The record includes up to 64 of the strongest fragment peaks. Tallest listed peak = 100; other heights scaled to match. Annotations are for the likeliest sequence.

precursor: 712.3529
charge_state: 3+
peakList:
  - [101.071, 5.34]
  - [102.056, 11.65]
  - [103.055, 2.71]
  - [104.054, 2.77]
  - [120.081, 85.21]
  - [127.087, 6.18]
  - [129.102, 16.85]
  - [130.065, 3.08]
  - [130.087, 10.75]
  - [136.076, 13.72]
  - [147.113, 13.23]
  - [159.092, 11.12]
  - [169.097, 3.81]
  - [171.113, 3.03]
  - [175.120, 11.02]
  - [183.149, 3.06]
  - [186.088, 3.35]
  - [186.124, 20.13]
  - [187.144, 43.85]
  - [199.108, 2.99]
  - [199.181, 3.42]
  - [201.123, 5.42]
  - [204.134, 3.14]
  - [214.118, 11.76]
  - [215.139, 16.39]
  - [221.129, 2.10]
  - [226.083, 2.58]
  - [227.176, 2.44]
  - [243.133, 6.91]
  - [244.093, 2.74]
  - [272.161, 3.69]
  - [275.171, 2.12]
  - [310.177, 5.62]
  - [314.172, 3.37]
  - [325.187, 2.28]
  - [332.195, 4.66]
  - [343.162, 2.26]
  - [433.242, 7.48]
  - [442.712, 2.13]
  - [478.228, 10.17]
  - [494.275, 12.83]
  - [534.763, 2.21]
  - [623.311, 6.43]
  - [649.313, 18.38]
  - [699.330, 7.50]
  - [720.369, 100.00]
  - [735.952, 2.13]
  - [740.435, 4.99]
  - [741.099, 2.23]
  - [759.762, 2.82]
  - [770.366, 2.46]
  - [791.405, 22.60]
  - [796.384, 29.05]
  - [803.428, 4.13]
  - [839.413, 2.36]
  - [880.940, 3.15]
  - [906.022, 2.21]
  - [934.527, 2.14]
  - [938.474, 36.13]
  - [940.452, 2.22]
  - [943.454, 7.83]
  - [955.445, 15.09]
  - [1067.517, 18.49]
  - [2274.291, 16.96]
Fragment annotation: y1 175.120, y4 494.275, y5 623.311, y6 720.369, y7 791.405, y8 938.474, y9 1067.517, b2 214.118, b3 343.162, b6 699.330, b7 770.366, b9 955.445, a2 186.124, internal AP 169.097, internal AN 186.088, internal LE-CO 215.139, internal EN-H2O 226.083, internal LE 243.133, internal EN 244.093, internal ALE 314.172, imm. E 102.056, imm. F 120.081
Call: NVEENLANALEFAPEAFTR
Match confidence: secure
Modified residues: none
Calculated mass: 2134.0331 Da
Protein: DNA-damage inducible protein DDI1-like protein (Tb09.160.2990, Q38FA2)
Order taken from the database: N1-V2, E4-L6, N8-A9, A16-T18

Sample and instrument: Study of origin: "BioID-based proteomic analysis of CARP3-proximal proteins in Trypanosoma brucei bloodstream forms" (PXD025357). Species: Trypanosoma brucei. enzyme=trypsin. Acquired on Q Exactive. Fragments with a clear isotope pattern were recalculated as singly charged ions.